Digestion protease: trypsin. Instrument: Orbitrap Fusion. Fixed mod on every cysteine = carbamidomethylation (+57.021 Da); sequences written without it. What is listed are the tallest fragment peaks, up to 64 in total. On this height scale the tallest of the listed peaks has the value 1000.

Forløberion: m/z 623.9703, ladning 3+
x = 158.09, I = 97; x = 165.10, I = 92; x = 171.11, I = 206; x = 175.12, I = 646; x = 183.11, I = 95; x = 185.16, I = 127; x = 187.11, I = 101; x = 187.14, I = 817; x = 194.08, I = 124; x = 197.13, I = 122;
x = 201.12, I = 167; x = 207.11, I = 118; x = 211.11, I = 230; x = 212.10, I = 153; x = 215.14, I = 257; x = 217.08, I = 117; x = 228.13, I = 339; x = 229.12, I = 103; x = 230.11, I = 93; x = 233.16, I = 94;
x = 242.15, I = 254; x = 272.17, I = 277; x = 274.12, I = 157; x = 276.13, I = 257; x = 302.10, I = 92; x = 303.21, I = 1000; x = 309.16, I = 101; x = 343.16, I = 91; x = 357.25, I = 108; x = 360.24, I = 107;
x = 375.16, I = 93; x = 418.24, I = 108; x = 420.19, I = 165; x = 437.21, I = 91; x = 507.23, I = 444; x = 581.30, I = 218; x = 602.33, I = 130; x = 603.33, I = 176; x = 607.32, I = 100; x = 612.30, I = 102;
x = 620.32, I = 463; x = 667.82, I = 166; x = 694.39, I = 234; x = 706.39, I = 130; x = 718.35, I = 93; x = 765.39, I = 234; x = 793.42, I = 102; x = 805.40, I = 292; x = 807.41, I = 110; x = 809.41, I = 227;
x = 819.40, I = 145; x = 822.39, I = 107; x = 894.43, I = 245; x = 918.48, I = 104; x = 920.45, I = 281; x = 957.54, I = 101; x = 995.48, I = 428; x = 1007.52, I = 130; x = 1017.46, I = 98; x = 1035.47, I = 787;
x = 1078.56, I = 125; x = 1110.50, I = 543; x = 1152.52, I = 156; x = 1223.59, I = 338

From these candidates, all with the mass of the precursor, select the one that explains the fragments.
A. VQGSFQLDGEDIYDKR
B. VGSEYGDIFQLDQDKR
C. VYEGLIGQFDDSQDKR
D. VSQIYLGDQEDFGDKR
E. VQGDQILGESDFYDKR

A, VQGSFQLDGEDIYDKR. Matching the b and y ions to the spectrum gives 11 for A, 3 for B, 4 for C, 4 for D and 5 for E.

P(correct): 99%
Annotated peaks:
* 158.09 = y1-NH3
* 175.12 = y1
* 211.11 = b2-NH3
* 228.13 = b2
* 302.10 = int DGE
* 303.21 = y2
* 418.24 = y3
* 581.30 = y4
* 612.30 = y10^2+
* 667.82 = y11-NH3^2+
* 694.39 = y5
* 809.41 = y6
* 920.45 = y7-H2O
* 995.48 = y8
* 1110.50 = y9
* 1223.59 = y10